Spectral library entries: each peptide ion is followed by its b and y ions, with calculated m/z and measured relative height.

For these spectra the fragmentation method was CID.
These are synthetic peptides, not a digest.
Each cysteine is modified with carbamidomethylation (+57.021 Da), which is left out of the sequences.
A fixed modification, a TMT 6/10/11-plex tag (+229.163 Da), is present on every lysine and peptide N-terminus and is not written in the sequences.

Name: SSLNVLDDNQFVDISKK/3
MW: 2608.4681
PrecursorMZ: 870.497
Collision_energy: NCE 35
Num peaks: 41
317.202 50 b1
367.270 20 y2²⁺
376.276 200 y1
404.234 80 b2
410.786 70 y3²⁺
467.328 999 y4²⁺
517.318 100 b3
524.842 150 y5²⁺
574.376 110 y6²⁺
631.361 330 b4
647.910 200 y7²⁺
711.940 80 y8²⁺
730.430 440 b5
733.534 130 y2
768.961 849 y9²⁺
820.566 649 y3
826.475 809 y10²⁺
843.514 470 b6
883.988 140 y11²⁺
933.650 220 y4
940.530 310 y12²⁺
958.541 569 b7
990.064 150 y13²⁺
1047.086 110 y14²⁺
1048.677 430 y5
1073.568 450 b8
1103.628 150 y15²⁺
1117.607 170 b16²⁺
1147.144 110 y16²⁺
1147.745 310 y6
1187.611 100 b9
1294.813 110 y7
1315.669 80 b10
1422.872 20 y8
1462.738 40 b11
1536.915 20 y9
1561.806 50 b12
1651.942 10 y10
1676.833 240 b13
1766.969 20 y11
1789.917 10 b14

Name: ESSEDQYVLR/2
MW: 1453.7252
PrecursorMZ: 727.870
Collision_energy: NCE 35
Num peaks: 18
288.203 10 y2
359.213 100 b1
387.271 20 y3
446.245 50 b2
505.251 10 y8²⁺
533.277 50 b3
550.335 40 y4
662.319 170 b4
678.393 979 y5
777.346 999 b5
793.420 120 y6
905.405 230 b6
922.463 40 y7
1009.495 80 y8
1068.468 180 b7
1096.527 210 y9
1167.537 170 b8
1280.621 130 b9

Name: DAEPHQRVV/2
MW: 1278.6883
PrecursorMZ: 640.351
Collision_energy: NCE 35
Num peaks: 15
345.197 310 b1
368.217 20 y6²⁺
373.256 40 y3
390.198 30 b5²⁺
416.234 110 b2
454.227 40 b6²⁺
501.314 90 y4
532.278 529 b7²⁺
545.277 999 b3
581.812 370 b8²⁺
735.426 869 y6
779.389 100 b5
864.469 60 y7
907.447 50 b6
935.506 300 y8

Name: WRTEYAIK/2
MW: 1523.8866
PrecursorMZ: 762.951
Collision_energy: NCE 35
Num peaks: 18
376.276 674 y1
401.724 35 b4²⁺
416.250 93 b1
489.360 256 y2
518.774 81 b6²⁺
555.329 116 y7²⁺
560.397 174 y3
572.351 186 b2
575.316 139 b7²⁺
673.398 105 b3
723.460 999 y4
802.441 604 b4
852.503 128 y5
953.551 337 y6
965.504 174 b5
1036.541 244 b6
1109.652 58 y7
1149.625 500 b7

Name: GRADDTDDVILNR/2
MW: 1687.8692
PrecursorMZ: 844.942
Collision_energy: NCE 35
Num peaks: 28
289.162 20 y2
402.246 40 y3
423.219 10 b6²⁺
443.293 50 b2
473.254 40 y8²⁺
480.733 20 b7²⁺
514.330 30 b3
515.330 70 y4
538.246 140 b8²⁺
587.781 90 b9²⁺
614.398 999 y5
629.357 719 b4
644.323 80 b10²⁺
700.865 40 b11²⁺
701.850 40 y12²⁺
729.425 729 y6
744.384 819 b5
757.886 80 b12²⁺
945.500 769 y8
960.458 599 b7
1060.527 569 y9
1075.485 629 b8
1174.554 60 b9
1175.554 40 y10
1246.591 60 y11
1287.638 50 b10
1400.722 30 b11
1514.765 120 b12

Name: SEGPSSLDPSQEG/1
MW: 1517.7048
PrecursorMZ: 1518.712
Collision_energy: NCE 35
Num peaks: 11
446.245 20 b2
503.266 10 b3
687.351 20 b5
774.383 50 b6
887.467 60 b7
1002.494 999 b8
1016.453 10 y10
1073.475 30 y11
1186.579 20 b10
1314.637 30 b11
1443.680 80 b12